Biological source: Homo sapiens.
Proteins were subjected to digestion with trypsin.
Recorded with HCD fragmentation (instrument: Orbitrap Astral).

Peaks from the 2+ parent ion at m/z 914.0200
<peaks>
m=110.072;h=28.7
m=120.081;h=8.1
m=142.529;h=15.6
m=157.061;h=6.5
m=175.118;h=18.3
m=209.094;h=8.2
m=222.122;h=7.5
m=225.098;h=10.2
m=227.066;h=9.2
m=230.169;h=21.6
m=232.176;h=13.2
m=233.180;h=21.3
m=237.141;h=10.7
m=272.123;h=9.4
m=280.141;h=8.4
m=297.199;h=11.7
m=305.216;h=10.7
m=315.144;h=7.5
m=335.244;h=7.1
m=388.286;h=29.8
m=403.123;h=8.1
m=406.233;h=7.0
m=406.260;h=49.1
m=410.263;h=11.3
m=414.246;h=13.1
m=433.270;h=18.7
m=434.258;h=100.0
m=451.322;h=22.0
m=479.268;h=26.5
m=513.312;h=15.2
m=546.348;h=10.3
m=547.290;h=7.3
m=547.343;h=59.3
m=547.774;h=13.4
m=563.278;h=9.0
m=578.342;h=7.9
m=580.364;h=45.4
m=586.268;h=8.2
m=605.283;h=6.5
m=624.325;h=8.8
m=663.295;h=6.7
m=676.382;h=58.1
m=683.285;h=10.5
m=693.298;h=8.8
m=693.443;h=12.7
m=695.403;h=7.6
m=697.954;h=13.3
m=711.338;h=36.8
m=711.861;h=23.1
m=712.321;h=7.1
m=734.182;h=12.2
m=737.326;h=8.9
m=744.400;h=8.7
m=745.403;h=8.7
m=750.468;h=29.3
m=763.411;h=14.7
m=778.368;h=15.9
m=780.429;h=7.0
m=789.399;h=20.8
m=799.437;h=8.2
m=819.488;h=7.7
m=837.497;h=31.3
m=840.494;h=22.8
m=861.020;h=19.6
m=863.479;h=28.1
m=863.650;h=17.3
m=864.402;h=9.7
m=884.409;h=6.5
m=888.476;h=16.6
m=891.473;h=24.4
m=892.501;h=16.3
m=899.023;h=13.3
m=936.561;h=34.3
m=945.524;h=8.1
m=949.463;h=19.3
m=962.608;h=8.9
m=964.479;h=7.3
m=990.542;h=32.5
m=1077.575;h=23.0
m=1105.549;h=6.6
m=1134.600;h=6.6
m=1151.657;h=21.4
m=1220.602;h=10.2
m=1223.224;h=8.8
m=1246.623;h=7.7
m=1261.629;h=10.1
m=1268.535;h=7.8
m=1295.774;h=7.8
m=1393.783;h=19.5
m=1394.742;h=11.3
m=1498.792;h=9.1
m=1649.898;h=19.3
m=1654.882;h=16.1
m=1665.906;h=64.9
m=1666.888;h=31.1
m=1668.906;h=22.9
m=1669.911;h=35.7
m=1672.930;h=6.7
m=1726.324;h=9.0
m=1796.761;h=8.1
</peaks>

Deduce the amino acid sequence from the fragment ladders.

The precursor sits at m/z 914.0200 with charge 2+, so the neutral mass is 1826.025 Da.

y series | from C-terminus | start H2O + H+ (19.018):
y1 451.322: +432.304 = K(+304.21)
y2 580.364: +129.042 = E
y3 693.443: +113.079 = L/I
y4 750.468: +57.025 = G
y5 837.497: +87.029 = S
y6 936.561: +99.064 = V
y8 1151.657: +215.096 = a gap that may be N + T, or Q + S (this step gives no order)
y10 1393.783: +242.126 = a gap that may be E + L/I (this step gives no order)
From the last y ion up to MH+: 433.25 = E with the terminal +304.21

b series from the N-terminal end, starting value H+ (1.007):
b1 434.258: +433.251 = E with the terminal +304.21
b2 547.343: +113.085 = L/I
b3 676.382: +129.039 = E
b4 763.411: +87.029 = S
b5 891.473: +128.062 = Q
b6 990.542: +99.069 = V
b7 1077.575: +87.033 = S
b8 1134.600: +57.025 = G
From the last b ion up to MH+ less water: 674.42 = a gap of unknown composition

The spectrum is assigned to (+304.21)-ELESQVSGLEK(+304.21), calculated mass 1826.028 Da. The masses do not tell L from I, so that choice is not read from the ladders.

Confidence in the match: firm
Annotation:
ion	m/z
cleaved tag	305.216
a1	406.260
b1	434.258
y1	451.322
b2	547.343
y2	580.364
b3	676.382
y3	693.443
b4-H2O	745.403
y4	750.468
b4	763.411
y5-H2O	819.488
y5	837.497
a5	863.479
b5	891.473
y6	936.561
b6	990.542
b7	1077.575
b8	1134.600
y8	1151.657
y10	1393.783